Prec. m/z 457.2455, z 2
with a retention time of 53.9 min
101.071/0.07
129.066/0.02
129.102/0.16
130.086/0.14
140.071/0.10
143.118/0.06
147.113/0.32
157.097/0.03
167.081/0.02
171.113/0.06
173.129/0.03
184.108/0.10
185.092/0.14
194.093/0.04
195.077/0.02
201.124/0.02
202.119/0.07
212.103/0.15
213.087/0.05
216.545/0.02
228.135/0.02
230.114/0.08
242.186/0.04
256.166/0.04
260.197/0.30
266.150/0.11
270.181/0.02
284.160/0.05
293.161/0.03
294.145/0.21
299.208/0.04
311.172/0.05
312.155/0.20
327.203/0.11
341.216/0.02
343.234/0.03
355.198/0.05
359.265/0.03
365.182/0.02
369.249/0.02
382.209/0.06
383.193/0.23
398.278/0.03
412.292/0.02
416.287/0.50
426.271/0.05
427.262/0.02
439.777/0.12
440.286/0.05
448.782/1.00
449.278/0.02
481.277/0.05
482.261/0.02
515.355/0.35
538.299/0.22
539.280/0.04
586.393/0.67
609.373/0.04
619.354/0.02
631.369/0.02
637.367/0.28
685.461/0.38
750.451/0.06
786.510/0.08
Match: KM(ox)EAPPPK [probable, 85%]
Mass error: +2.8 ppm; Bonds covered: 2 of 7; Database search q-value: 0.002; Protein match: Titin (Ttn, A2ASS6); Residues: 10984-10991; Protein's organism: Mus musculus; Precursor neutral mass: 912.476 Da
Fragment annotation: y1 (147.113), y1-H2O (129.102), y1-NH3 (130.086), y3 (341.216)

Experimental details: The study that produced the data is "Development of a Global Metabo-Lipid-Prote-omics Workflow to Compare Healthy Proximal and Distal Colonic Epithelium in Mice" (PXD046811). Source species: Mus musculus. Conditions of this sample: genotype: wild type; health: healthy. Digestion was done with trypsin. Setup: Q Exactive HF-X, HCD.